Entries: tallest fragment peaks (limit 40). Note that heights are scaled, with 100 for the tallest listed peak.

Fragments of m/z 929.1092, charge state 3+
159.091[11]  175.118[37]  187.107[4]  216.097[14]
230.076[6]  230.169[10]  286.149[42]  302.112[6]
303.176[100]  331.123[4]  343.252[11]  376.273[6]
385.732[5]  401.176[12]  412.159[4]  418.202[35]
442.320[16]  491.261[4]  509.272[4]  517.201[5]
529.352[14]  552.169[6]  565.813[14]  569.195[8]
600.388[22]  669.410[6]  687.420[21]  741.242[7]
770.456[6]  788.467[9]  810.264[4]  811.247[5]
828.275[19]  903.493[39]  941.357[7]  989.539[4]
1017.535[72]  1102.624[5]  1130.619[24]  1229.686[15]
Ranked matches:
1) [+229.1629]-LVSASTDNIVSQWDVLSGDC[+47.9847]DQR, fairly high, 90%
Modifications: a TMT 6/10/11-plex tag on the N-terminus and trioxidation on C20
Calculated mass: 2784.3075 Da
Mass error: -0.6 ppm
Intensity explained: 94%
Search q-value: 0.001
Protein match: Retinoblastoma-binding protein 5 (RBBP5, Q15291)
Residues whose order the peaks leave open: S11-V15, G18-D19
Fragment annotation:
159.09 → immonium W
175.12 → y1
187.11 → internal-VS
216.10 → internal-SQ
230.08 → internal-DN
230.17 → whole tag
286.15 → y2-17
302.11 → internal-WD
303.18 → y2
331.12 → internal-TDN
343.25 → b1
401.18 → y3-17
418.20 → y3
442.32 → b2
517.20 → internal-SQWD
529.35 → b3
552.17 → y4-17
569.20 → y4
600.39 → b4
669.41 → b5-18
687.42 → b5
741.24 → y6
770.46 → b6-18
788.47 → b6
810.26 → y7-18
811.25 → y7-17
828.28 → y7
903.49 → b7
941.36 → y8
989.54 → a8
1017.54 → b8
1102.62 → a9
1130.62 → b9
1229.69 → b10

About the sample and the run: The sample was taken from Homo sapiens. Sample details: material: cells; medium: IMDM with GlutaMAX and 10% fetal bovine serum; extract: pSer/pThr phosphopeptides (Ti4+-IMAC). Protein cleavage by trypsin. Instrument = Q Exactive Plus; fragmentation = HCD.